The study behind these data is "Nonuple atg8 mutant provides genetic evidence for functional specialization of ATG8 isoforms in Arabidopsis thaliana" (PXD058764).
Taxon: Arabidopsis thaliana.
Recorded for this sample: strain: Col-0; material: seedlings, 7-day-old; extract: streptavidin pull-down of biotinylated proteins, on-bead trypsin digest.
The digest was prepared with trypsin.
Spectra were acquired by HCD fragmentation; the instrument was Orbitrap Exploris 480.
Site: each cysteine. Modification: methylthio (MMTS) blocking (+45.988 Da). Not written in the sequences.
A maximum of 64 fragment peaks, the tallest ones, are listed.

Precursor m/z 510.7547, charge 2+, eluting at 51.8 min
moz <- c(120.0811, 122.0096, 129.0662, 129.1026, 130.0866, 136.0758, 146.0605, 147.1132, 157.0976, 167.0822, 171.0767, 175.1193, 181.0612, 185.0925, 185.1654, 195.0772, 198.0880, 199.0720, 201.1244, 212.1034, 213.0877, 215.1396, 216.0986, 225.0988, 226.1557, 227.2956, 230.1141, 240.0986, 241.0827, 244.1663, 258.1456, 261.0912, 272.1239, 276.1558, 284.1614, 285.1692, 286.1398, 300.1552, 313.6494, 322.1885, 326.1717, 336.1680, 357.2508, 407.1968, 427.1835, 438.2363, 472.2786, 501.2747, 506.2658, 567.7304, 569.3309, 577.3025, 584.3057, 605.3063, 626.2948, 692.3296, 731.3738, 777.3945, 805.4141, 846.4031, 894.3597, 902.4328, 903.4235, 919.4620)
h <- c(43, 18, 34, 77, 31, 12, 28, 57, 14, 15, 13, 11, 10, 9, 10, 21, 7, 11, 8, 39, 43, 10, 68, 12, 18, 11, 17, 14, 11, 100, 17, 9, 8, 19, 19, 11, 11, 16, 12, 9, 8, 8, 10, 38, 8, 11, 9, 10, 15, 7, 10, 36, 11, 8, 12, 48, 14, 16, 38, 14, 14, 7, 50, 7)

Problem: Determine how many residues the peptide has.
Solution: 9 amino acid residues.

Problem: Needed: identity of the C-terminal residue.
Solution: Lysine, i.e. K.

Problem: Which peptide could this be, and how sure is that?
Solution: TNLDAVMEK
Conf.: 99%

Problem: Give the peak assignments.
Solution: 147.11 is y1+; 276.16 is y2+; 407.20 is y3+; 506.27 is y4+; 577.30 is y5+; 692.33 is y6+; 805.41 is y7+; 919.46 is y8+; 216.10 is b2+; 129.10 is y1-H2O+; 130.09 is y1-NH3+; 258.15 is y2-H2O+; 902.43 is y8-NH3+; 198.09 is b2-H2O+; 199.07 is b2-NH3+; 427.18 is b4-NH3+; 286.14 is internal-DAV; 300.16 is internal-LDA

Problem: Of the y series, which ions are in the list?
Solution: y1, y2, y3, y4, y5, y6, y7 and y8.